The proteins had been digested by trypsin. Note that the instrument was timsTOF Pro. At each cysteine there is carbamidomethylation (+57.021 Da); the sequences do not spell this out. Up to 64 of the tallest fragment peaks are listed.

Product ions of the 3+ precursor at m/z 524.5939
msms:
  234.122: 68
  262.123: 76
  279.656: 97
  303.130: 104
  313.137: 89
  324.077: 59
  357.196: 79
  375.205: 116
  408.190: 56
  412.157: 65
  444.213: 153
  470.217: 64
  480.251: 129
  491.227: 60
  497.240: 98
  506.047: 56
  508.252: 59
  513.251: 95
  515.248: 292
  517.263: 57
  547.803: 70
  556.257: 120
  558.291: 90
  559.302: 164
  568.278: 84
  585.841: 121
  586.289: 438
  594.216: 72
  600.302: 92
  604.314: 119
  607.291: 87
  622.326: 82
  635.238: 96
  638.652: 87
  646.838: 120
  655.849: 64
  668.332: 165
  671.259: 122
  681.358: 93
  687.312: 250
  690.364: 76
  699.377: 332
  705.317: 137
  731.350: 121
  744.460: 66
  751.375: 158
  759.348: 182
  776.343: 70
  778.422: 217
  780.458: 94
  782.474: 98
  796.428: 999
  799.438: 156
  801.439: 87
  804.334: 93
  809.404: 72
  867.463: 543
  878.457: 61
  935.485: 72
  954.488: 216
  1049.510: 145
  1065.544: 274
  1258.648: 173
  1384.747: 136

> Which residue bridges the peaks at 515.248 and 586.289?
A difference of 71.041 is observed; it matches alanine (A), residue mass 71.037.

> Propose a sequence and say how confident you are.
NFLDQSAPLASGSHK
Reliability: high

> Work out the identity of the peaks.
* 234.122 = a2
* 262.123 = b2
* 303.130 = internal ASGS
* 357.196 = b3-H2O
* 375.205 = b3
* 497.240 = y5-H2O
* 515.248 = y5
* 568.278 = y6-H2O
* 586.289 = y6
* 646.838 = y13-H2O++
* 655.849 = y13++
* 681.358 = y7-H2O
* 687.312 = b6-H2O
* 699.377 = y7
* 705.317 = b6
* 776.343 = b7
* 778.422 = y8-H2O
* 796.428 = y8
* 867.463 = y9
* 954.488 = y10
* 1065.544 = y11-NH3

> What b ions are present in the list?
b2, b3, b6 and b7.

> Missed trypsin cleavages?
No site was missed.

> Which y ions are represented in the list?
y5, y6, y7, y8, y9, y10 and y13.